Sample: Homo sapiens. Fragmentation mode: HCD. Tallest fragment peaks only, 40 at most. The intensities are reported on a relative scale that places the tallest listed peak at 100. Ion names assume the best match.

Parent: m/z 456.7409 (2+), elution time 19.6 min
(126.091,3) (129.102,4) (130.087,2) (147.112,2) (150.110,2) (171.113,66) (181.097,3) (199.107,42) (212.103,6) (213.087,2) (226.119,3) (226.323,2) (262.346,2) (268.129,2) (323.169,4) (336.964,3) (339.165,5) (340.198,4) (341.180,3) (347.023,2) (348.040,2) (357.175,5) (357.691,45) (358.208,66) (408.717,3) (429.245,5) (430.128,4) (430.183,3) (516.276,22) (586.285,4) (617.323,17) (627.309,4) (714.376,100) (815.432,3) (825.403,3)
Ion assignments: 147.112: y1; 358.208: y3; 429.245: y4; 516.276: y5; 617.323: y6; 714.376: y7; 357.691: y7^2; 199.107: b2; 129.102: y1-18; 130.087: y1-17; 340.198: y3-18; 341.180: y3-17; 181.097: b2-18; 171.113: a2; 212.103: int. PN; 357.175: int. PTSA
Ranking:
* PTPTSAPNK 99%
Mods: none
Elemental formula: C39H65N11O14
Calculated mass: 911.4712 Da
Mass error: -4.4 ppm
Matched intensity: 88%
From protein: AT-rich interactive domain-containing protein 3A (ARID3A, Q99856)
Position in protein: 541-549
Species: Homo sapiens